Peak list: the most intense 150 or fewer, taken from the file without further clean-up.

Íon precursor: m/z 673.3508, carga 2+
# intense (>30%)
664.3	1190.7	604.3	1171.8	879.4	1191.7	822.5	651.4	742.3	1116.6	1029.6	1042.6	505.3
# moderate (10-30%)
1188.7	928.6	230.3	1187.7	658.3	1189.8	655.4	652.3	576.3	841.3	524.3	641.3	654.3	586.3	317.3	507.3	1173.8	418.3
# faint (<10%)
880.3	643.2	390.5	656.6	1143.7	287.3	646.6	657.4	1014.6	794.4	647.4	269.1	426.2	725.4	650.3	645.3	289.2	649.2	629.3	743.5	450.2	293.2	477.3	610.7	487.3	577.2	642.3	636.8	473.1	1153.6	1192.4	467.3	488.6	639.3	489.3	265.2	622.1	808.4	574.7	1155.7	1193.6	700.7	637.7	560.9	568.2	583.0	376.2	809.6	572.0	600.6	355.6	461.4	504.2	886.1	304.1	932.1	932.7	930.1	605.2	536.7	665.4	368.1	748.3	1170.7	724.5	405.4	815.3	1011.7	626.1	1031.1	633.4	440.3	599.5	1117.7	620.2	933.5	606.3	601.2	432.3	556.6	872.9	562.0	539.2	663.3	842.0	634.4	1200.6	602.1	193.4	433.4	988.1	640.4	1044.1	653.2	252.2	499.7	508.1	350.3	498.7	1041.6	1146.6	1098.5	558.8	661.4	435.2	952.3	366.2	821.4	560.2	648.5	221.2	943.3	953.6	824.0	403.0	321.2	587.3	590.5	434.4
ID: [TMT6plex]-STSVAFGYER, 99%
Bonds covered: 7 of 9
Protein match: Uncharacterized protein (PAPYR_10654, A0ABQ8U5H4)
Taxon: Paratrimastix pyriformis
Specificity: one end was not made by the enzyme
Order not shown by the fragments: A5-F6, E9-R10
Fragment ions:
- 664.3: prec-H2O++
- 604.3: b4+
- 879.4: b7+
- 822.5: b6+
- 742.3: y6+
- 1029.6: y9+
- 1042.6: b8+
- 505.3: b3+
- 928.6: y8+
- 576.3: a4+
- 841.3: y7+
- 524.3: y4+
- 654.3: y5-NH3+
- 586.3: b4-H2O+
- 317.3: b1+
- 507.3: y4-NH3+
- 418.3: b2+
- 880.3: b7+ isotope
- 725.4: y6-NH3+
- 289.2: a1+
- 743.5: y6+ isotope
- 450.2: y3-NH3+
- 477.3: a3+
- 487.3: b3-H2O+
- 1153.6: b9-H2O+
- 467.3: y3+
- 304.1: y2+
- 605.2: b4+ isotope
- 508.1: y4-NH3+ isotope
- 587.3: b4-H2O+ isotope

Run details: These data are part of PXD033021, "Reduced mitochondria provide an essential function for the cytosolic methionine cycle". In terms of species, the sample is from Paratrimastix pyriformis. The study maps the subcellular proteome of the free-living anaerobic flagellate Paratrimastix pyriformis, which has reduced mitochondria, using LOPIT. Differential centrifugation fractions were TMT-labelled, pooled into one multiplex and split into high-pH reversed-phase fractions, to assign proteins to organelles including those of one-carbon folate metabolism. Sample details: material: cells; tmt channels: differential centrifugation subcellular fractions (LOPIT). Enzymatic digestion was performed using trypsin. MS instrument: Orbitrap Fusion | fragmentation: CID. Fragments were measured at unit resolution, so match them within 0.5 m/z.